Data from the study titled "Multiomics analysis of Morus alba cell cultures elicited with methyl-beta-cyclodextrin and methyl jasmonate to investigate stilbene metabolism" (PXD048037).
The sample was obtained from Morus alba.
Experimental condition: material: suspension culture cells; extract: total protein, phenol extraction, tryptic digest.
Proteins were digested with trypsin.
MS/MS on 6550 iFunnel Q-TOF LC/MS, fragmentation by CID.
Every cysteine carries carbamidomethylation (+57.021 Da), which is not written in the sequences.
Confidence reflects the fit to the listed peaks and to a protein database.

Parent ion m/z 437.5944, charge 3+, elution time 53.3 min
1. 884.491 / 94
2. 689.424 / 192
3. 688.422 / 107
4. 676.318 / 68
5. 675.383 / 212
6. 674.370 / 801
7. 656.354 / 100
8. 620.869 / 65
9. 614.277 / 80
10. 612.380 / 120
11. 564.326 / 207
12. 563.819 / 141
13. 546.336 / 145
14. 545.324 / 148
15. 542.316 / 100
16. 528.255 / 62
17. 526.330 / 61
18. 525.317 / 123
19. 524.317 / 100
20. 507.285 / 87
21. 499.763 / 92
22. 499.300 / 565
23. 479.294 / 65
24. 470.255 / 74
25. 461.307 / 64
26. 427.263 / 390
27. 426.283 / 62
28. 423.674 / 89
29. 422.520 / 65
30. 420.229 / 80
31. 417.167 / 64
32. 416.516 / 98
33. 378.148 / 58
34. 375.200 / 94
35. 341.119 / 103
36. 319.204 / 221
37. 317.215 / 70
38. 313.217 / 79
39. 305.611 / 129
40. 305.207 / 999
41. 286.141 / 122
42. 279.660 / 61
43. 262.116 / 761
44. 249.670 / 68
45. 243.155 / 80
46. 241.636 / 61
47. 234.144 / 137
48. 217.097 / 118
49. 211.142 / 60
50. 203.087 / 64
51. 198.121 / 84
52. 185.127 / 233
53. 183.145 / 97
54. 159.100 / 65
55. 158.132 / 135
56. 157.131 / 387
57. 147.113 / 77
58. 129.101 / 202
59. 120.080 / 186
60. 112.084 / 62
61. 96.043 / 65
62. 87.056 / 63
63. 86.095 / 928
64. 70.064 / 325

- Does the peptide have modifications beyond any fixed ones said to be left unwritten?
  No, nothing to report.

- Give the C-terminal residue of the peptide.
  K (lysine).

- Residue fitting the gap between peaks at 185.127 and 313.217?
  For a gap of 128.090, the match is lysine (K), with residue mass 128.095.

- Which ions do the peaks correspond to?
  147.11: y1 | 317.22: y3 | 545.32: y5 | 674.37: y6 | 884.49: y8 | 563.82: y10(2+) | 185.13: b2 | 313.22: b3 | 427.26: b4 | 524.32: b5 | 319.20: b6(2+) | 129.10: y1-18 | 656.35: y6-18 | 507.29: b5-17 | 157.13: a2 | 70.06: P immonium | 86.10: L/I immonium | 87.06: N immonium

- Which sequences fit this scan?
  ALKNPIELDGLK
Conf.: secure, 99%